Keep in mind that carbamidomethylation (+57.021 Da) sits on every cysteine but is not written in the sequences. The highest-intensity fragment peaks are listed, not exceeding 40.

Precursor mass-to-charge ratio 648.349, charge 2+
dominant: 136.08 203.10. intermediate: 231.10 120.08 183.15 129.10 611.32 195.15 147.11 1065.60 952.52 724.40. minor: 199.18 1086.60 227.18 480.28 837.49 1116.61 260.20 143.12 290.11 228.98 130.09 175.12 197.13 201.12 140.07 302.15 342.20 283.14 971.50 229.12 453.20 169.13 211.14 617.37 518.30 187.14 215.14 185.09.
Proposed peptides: unassigned

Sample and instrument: Conditions of this sample: organism: Metallosphaera javensis; material: whole cells; treatment: none (host monoculture). Protein digestion was performed with trypsin. These are HCD spectra acquired on Orbitrap Exploris 480.